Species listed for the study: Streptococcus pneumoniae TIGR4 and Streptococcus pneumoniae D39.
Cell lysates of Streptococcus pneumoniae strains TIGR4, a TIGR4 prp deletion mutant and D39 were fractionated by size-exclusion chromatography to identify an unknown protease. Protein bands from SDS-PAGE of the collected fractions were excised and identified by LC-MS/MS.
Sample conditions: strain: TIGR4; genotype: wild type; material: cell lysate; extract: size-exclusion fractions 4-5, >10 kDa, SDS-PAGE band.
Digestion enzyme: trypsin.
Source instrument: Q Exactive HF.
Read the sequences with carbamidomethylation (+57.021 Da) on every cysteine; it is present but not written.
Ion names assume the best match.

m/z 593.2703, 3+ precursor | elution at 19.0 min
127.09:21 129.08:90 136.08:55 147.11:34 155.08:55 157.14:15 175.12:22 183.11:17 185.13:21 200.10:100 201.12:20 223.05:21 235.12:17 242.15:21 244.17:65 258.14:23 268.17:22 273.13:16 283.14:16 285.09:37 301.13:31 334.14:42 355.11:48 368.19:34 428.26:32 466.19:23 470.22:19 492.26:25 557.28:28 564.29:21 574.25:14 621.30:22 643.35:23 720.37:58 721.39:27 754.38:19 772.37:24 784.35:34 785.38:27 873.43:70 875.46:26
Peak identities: {"175.12": "y1+", "492.26": "y4+", "621.30": "y5+", "784.35": "y6+", "301.13": "b2+", "428.26": "y4-CH4SO+", "720.37": "y6-CH4SO+", "574.25": "b5-H2O+", "273.13": "a2+", "136.08": "imm(Y)"}
Ranking:
  YHPHGDSSIYEAM[Oxidation]VR (strong)
Formula: C77H112N22O25S | Matched intensity: 23% | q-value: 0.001 | Residues whose order the peaks leave open: Y1-H2, P3-I9, A12-V14